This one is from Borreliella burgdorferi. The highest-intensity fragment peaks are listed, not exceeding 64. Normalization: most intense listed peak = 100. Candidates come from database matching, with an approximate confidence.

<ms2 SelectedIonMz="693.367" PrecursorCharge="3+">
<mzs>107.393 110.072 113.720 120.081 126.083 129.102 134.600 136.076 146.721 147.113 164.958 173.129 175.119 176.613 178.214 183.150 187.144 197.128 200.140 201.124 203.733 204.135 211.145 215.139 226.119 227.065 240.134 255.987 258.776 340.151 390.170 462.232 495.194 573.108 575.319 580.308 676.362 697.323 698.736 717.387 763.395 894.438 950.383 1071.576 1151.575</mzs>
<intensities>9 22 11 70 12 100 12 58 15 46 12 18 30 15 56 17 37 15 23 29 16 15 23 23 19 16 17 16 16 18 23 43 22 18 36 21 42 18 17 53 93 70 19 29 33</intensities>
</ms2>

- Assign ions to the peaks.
  y1 at 175.119 | y4 at 462.232 | y5 at 575.319 | y6 at 676.362 | y7 at 763.395 | y8 at 894.438 | y11 at 1151.575 | b2 at 215.139 | b6 at 717.387 | b10 at 1071.576 | b2-18 at 197.128 | a2 at 187.144 | IM[+15.9949]E internal at 390.170

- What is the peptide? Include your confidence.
  TIIM[+15.9949]ELPISGLMSTLSAER
Conf.: very strong

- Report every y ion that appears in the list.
  y1, y4, y5, y6, y7, y8 and y11.

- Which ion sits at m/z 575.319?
  What appears at m/z 575.319 is y5, namely the last 5 residues (LSAER), charge 1+.

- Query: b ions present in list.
  b2, b6 and b10.